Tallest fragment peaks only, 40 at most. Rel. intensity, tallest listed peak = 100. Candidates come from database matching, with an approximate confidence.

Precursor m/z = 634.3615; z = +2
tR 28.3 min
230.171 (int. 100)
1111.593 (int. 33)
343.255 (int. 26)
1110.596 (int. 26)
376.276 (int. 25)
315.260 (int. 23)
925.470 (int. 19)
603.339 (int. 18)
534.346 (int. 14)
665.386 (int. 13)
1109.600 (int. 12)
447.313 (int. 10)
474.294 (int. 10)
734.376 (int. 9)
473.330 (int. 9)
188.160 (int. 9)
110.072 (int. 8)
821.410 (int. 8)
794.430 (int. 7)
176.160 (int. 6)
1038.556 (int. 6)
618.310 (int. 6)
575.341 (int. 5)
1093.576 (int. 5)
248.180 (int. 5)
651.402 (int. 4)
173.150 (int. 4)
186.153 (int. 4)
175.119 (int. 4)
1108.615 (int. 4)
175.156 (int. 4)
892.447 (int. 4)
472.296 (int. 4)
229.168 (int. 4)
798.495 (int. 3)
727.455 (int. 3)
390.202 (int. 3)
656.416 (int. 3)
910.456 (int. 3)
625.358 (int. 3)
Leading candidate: [+229.1629]-IMEMSAK[+229.1629] - firm
PTMs: a TMT 6/10/11-plex tag on the N-terminus and a TMT 6/10/11-plex tag on K7
Molecular formula: C49[13C]8H100N10[15N]2O15S2
Error: +0.2 ppm
Share of listed intensity explained: 64%
Cleavages seen: 6 of 6
Protein match: 4-trimethylaminobutyraldehyde dehydrogenase (ALDH9A1, P49189)
Residues: 240-246
Neutral mass: 1266.708 Da
Labelled peaks: 230.17 is cleaved tag, 315.26 is a1, 343.26 is b1, 376.28 is y1, 447.31 is y2, 474.29 is b2, 534.35 is y3, 575.34 is a3, 603.34 is b3, 625.36 is parent-H2O++, 665.39 is y4, 734.38 is b4, 794.43 is y5, 821.41 is b5, 892.45 is b6, 925.47 is y6

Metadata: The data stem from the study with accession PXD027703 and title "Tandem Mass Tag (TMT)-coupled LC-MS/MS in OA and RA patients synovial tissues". Biological source: Homo sapiens. Quantitative proteomics comparing synovial tissue from rheumatoid arthritis and osteoarthritis patients undergoing joint replacement. Patient samples were pooled into three groups per disease, TMT-labelled, combined into one multiplex and fractionated by high pH reversed phase; each run is one fraction of the mixed sample. Sample conditions: run type: fraction series; material: synovial tissue; mixed groups: rheumatoid arthritis pools and osteoarthritis pools; extract: high pH reversed-phase peptide fraction. Proteins were digested with trypsin. Instrument = Q Exactive; fragmentation = HCD.